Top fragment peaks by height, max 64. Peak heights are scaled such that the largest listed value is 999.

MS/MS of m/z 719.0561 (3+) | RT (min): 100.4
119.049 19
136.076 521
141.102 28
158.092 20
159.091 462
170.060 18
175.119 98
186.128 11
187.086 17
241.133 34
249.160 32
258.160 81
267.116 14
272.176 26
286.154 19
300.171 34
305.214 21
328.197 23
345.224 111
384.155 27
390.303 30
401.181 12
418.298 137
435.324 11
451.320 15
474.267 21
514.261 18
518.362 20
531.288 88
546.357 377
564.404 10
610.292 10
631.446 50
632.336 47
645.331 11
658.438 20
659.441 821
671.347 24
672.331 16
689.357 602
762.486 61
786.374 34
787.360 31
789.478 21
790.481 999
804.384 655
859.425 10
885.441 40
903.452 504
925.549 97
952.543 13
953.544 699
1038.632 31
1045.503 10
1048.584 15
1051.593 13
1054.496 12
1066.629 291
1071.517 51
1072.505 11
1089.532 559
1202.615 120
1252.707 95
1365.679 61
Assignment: [TMTpro]-IQLMYIWVDGTGEGLR (secure)
Modifications: a TMTpro tag on the N-terminus | Molecular formula: C92[13C]7H156N22[15N]2O27S | Matched intensity: 96% | Cleavages seen: 14 of 15 | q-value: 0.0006 | Neutral mass: 2154.146 Da
Interpreted peaks:
* 136.08 = immonium Y
* 158.09 = y1-NH3
* 159.09 = immonium W
* 175.12 = y1
* 258.16 = WV-CO internal
* 272.18 = IW-CO internal
* 286.15 = WV internal
* 300.17 = IW internal
* 305.21 = cleaved tag
* 328.20 = y3-NH3
* 345.22 = y3
* 390.30 = a1
* 401.18 = WVD internal
* 418.30 = b1
* 474.27 = y4
* 514.26 = y5-NH3
* 518.36 = a2
* 531.29 = y5
* 546.36 = b2
* 631.45 = a3
* 632.34 = y6
* 659.44 = b3
* 671.35 = y7-H2O
* 672.33 = y7-NH3
* 689.36 = y7
* 762.49 = a4
* 786.37 = y8-H2O
* 787.36 = y8-NH3
* 790.48 = b4
* 804.38 = y8
* 885.44 = y9-H2O
* 903.45 = y9
* 925.55 = a5
* 953.54 = b5
* 1038.63 = a6
* 1066.63 = b6
* 1071.52 = y10-H2O
* 1072.51 = y10-NH3
* 1089.53 = y10
* 1202.62 = y11
* 1252.71 = b7
* 1365.68 = y12

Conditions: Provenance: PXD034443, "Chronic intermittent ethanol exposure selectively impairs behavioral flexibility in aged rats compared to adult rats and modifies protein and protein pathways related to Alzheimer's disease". Material from Rattus norvegicus was analysed. Proteolysis: trypsin. MS instrument: Q Exactive HF.